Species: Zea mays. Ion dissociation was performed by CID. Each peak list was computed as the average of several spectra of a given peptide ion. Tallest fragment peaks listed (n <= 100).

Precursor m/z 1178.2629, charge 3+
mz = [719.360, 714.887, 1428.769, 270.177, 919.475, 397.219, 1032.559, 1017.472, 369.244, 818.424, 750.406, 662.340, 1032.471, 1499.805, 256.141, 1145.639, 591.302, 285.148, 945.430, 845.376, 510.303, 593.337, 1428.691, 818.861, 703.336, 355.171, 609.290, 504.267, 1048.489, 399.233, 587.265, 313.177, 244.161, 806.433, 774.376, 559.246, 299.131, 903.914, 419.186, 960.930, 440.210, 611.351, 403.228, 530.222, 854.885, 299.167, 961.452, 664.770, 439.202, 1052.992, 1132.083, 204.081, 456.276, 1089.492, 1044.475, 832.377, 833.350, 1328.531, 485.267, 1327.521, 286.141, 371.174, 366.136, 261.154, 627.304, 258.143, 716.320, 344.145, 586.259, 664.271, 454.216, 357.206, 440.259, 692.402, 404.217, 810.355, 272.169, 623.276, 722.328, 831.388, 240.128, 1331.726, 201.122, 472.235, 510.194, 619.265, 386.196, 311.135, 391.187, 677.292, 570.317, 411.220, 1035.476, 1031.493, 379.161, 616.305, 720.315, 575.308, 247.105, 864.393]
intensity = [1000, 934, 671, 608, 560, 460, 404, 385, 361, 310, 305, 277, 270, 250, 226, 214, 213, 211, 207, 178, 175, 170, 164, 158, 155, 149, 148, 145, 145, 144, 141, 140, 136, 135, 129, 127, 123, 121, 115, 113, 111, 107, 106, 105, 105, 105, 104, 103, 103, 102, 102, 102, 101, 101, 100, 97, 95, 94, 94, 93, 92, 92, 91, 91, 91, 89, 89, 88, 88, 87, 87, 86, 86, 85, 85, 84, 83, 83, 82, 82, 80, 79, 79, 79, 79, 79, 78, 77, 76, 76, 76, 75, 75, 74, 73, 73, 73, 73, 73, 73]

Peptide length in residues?
It contains 35 residues.

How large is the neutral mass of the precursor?
3531.767 Da, i.e. (m/z − 1.00728) × 3.

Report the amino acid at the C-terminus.
R, that is, arginine.

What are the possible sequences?
1) GIVVSC(+57.02)SAGNSGPGEYTAVNIAPWILTVGASTIDR (0.99)

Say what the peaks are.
[(403.228, "y(3)"), (504.267, "y(4)"), (591.302, "y(5)"), (662.340, "y(6)"), (719.360, "y(7)"), (818.424, "y(8)"), (919.475, "y(9)"), (1032.559, "y(10)"), (1145.639, "y(11)"), (1331.726, "y(12)"), (1428.769, "y(13)"), (714.887, "y(13)++"), (1499.805, "y(14)"), (750.406, "y(14)++"), (270.177, "b(3)"), (369.244, "b(4)"), (456.276, "b(5)"), (616.305, "b(6)"), (703.336, "b(7)"), (774.376, "b(8)"), (831.388, "b(9)"), (945.430, "b(10)"), (1032.471, "b(11)"), (1089.492, "b(12)"), (386.196, "y(3)-NH3"), (201.122, "internal TV"), (240.128, "internal TVG-H2O"), (258.143, "internal TVG"), (285.148, "internal AVN"), (299.131, "internal SGPG"), (299.167, "internal NIA"), (355.171, "internal APW"), (397.219, "internal PWI"), (510.303, "internal PWIL"), (611.351, "internal PWILT"), (619.265, "internal PGEYTA")]